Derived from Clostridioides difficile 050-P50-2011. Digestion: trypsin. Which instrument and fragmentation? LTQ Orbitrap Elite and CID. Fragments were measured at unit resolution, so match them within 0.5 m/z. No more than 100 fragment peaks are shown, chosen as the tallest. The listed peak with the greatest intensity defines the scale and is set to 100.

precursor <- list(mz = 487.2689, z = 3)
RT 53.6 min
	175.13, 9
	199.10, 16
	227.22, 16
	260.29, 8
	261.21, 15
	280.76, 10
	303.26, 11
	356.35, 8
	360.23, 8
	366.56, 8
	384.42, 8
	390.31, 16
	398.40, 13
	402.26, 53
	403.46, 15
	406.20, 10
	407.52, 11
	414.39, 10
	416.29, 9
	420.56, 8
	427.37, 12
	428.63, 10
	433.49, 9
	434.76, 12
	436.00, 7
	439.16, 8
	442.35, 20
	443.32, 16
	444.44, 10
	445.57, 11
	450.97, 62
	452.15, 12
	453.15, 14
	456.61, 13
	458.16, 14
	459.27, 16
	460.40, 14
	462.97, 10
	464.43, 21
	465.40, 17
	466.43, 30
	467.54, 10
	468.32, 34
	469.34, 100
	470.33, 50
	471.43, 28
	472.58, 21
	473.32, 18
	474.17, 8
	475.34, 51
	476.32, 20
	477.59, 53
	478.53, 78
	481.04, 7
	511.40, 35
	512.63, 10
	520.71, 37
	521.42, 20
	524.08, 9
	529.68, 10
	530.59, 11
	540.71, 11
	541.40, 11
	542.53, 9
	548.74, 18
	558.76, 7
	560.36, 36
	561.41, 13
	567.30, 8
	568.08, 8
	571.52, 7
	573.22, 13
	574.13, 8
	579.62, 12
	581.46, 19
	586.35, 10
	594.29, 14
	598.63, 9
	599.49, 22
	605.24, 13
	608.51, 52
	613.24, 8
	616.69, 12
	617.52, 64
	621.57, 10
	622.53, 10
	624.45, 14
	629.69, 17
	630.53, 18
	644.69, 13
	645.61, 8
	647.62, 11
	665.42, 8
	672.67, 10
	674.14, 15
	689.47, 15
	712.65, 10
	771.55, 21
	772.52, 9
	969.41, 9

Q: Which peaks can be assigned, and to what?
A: {"175.13": "y1+", "227.22": "b2+", "303.26": "y2+", "402.26": "y3+", "403.46": "y3+ isotope", "450.97": "b9++", "473.32": "y4+", "475.34": "y8++", "511.40": "b6+", "560.36": "y5+", "561.41": "y5+ isotope", "608.51": "b7+", "617.52": "y12++", "674.14": "y13++", "689.47": "y6+", "771.55": "b8+", "772.52": "b8+ isotope"}

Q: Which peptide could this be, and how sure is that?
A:
1. ILGGGLPYESAVQR - 99%